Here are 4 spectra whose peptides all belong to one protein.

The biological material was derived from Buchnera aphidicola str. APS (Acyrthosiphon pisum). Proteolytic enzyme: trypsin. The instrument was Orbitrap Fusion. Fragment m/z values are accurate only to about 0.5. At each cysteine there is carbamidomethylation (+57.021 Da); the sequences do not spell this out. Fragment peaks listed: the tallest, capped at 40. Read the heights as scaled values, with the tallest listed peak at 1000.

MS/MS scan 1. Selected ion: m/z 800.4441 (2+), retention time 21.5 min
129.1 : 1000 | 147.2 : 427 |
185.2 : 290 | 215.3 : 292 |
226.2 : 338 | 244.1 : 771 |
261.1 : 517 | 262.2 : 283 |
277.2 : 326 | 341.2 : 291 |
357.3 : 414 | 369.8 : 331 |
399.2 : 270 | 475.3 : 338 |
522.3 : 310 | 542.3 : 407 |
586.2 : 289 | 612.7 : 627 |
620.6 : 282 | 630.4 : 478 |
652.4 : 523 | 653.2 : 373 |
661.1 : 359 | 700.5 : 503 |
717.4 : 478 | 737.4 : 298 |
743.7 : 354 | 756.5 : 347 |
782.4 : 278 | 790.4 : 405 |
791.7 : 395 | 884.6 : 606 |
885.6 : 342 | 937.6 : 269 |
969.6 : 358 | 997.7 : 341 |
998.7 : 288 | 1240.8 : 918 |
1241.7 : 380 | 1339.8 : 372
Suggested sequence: RIALGSGTQIQDVNK - 0.99
Labelled peaks: a1 (129.1) | y1 (147.2) | y2 (261.1) | b3 (341.2) | y4 (475.3) | y5-NH3 (586.2) | y12^2+ (630.4) | b8 (756.5) | p-H2O^2+ (791.7) | b9 (884.6) | b9 isotope (885.6) | b10 (997.7) | b12 (1240.8) | b12 isotope (1241.7) | b13 (1339.8)

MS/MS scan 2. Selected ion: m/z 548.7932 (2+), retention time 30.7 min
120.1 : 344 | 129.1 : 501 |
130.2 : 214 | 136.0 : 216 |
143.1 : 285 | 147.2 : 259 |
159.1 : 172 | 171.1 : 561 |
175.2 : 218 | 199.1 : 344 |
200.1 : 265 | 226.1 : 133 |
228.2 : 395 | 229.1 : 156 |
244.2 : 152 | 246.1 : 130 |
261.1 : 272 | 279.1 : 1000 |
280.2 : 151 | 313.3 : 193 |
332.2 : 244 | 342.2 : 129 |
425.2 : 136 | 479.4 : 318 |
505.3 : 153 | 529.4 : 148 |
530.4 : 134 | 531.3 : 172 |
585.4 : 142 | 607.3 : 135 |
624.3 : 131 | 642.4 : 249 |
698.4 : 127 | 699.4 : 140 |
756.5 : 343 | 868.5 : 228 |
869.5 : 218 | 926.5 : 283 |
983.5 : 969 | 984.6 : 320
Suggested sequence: IGGLNYFANK - 0.99
Labelled peaks: F immonium (120.1) | y1-H2O (129.1) | Y immonium (136.0) | a2 (143.1) | y1 (147.2) | b2 (171.1) | b3 (228.2) | y2-NH3 (244.2) | y2 (261.1) | a4 (313.3) | y3 (332.2) | y4 (479.4) | y5 (642.4) | y6 (756.5) | y8 (926.5) | y9 (983.5) | y9 isotope (984.6)

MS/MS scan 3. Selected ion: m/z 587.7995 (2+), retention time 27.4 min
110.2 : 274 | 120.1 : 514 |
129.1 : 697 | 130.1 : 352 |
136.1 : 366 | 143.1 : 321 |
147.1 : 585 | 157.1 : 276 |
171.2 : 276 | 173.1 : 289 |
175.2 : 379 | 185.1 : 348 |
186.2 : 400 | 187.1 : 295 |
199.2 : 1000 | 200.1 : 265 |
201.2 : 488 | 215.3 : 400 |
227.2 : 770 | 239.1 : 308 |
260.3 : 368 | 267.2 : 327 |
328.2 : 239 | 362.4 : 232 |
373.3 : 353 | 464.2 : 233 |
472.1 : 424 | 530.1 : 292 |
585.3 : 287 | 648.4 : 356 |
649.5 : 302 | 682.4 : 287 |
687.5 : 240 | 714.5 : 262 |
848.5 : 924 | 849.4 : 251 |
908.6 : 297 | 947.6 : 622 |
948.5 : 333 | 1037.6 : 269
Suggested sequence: HELIFAMGEK - 0.99
Labelled peaks: F immonium (120.1) | y1-H2O (129.1) | y1 (147.1) | a2 (239.1) | b2 (267.2) | b3-H2O (362.4) | y4 (464.2) | y6 (682.4) | y8 (908.6) | y9 (1037.6)

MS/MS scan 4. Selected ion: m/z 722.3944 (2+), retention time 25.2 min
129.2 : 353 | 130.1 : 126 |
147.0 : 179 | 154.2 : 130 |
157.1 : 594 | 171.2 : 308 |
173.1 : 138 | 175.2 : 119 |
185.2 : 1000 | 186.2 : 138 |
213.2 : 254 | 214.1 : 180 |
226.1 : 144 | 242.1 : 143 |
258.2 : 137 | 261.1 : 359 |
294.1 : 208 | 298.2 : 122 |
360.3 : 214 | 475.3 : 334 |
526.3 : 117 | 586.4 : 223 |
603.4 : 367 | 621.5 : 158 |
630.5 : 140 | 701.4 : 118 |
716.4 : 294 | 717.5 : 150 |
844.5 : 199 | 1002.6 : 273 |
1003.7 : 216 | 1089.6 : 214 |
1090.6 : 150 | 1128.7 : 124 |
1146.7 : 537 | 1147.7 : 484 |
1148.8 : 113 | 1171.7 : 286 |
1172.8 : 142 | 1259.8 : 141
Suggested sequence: IALGSGTQIQDVNK - 0.99
Labelled peaks: y1-H2O (129.2) | y1 (147.0) | a2 (157.1) | b2 (185.2) | y2 (261.1) | b3 (298.2) | y3 (360.3) | y4 (475.3) | y5-NH3 (586.4) | y5 (603.4) | y12-H2O^2+ (621.5) | y12^2+ (630.5) | y6 (716.4) | y6 isotope (717.5) | y7 (844.5) | y9 (1002.6) | y9 isotope (1003.7) | y10 (1089.6) | y10 isotope (1090.6) | y11-H2O (1128.7) | y11 (1146.7) | y11 isotope (1147.7) | y12 (1259.8)

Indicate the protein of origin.
Signal recognition particle protein (ffh, P57473).

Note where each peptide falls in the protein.
HELIFAMGEK (80-89), IGGLNYFANK (344-353), RIALGSGTQIQDVNK (402-416), IALGSGTQIQDVNK (403-416).

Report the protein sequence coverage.
The peptides include 35 of the 451 residues of the protein (8%).